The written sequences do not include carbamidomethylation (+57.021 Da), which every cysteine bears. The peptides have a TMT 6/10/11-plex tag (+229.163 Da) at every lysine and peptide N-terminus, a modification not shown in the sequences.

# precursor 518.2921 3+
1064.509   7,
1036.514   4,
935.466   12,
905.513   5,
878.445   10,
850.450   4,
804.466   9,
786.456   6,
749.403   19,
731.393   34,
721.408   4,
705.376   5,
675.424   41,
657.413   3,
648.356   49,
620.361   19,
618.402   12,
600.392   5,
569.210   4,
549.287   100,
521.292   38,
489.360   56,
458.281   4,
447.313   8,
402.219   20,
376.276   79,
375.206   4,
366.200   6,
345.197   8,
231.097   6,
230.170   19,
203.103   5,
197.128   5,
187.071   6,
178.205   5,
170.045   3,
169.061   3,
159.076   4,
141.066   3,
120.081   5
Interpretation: DGFVTEGELK (prob. 0.99)
Chemical formula: C64[13C]8H115N13[15N]2O22 | Explained intensity: 93% | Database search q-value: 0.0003 | Measured neutral mass: 1551.854 Da | Order not shown by the fragments: none
Ions assigned:
mz,ion
549.29,b3
376.28,y1
489.36,y2
648.36,b4
675.42,y4
521.29,a3
731.39,b5-H2O
402.22,b2
620.36,a4
230.17,whole tag
749.40,b5
935.47,b7
618.40,y3
878.45,b6
804.47,y5
345.20,b1
1064.51,b8
231.10,int. TE
187.07,int. EG
786.46,y5-H2O
203.10,int. TE-CO
120.08,Imm-F
600.39,y3-H2O
905.51,y6
1036.51,a8
721.41,a5
850.45,a6
159.08,int. EG-CO
657.41,y4-H2O
169.06,int. EG-H2O

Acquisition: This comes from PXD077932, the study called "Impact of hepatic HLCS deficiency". Organism of origin: Mus musculus. Sample details: run type: fraction series; material: liver; genotype: Hlcs floxed; time: 24 h fasted; tmt mix: eGFP-injected control and iCre-injected Hlcs liver knockout; fraction: 16. Enzyme: trypsin. Fragmentation by HCD; spectra measured on Orbitrap Fusion Lumos.